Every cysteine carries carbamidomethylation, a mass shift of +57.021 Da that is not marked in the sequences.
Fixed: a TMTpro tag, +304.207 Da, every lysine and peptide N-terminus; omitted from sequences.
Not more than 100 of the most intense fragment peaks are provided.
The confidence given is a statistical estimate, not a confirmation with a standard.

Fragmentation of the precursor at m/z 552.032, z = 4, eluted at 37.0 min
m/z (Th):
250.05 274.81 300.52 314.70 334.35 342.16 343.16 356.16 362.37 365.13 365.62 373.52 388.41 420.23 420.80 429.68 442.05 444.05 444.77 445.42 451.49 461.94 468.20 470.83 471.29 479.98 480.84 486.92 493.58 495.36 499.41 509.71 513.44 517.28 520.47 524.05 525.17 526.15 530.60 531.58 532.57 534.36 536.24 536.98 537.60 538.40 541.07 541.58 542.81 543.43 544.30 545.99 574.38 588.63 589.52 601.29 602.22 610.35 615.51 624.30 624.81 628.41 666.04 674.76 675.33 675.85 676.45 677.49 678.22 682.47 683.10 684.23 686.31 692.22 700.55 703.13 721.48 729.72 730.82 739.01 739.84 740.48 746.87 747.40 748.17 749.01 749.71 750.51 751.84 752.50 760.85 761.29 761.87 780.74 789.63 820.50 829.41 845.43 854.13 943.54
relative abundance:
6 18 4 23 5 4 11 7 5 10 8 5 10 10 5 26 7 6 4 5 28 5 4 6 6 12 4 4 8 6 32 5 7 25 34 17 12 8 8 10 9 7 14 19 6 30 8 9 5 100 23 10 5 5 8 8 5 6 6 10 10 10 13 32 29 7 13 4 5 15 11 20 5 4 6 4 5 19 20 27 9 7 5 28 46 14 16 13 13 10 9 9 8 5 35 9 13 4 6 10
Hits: {"GHETQTTCWDHPK": "99%"}
Chemical formula: C83[13C]14H147N23[15N]4O29S; Calculated mass: 2204.0930 Da; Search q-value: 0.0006; From protein: Dystrophin Dp71b (Dmd, A0A023ZT56); Position in protein: 7-19; Taxon: Mus musculus; Precursor neutral mass: 2204.099 Da
Identified fragments: y1 +K = 451.49, y7++ = 624.81, y8++ +T = 674.76, y9++ +Q = 739.01, y10++ +T = 789.63, y11++ +E = 854.13, b1 +G = 362.37, b2 +H = 499.41, b3 +E = 628.41, b6++ +TQT = 479.98, b10++ = 761.29

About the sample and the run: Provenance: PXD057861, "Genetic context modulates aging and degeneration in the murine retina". Taxonomy: Mus musculus. Experimental condition: material: retina; mixed conditions: nine mouse strains at 4, 12 and 18 months, both sexes, plus pooled carrier channel. Proteolytic enzyme: trypsin. Spectra from Orbitrap Eclipse, fragmentation method CID. Fragment m/z values are accurate only to about 0.5.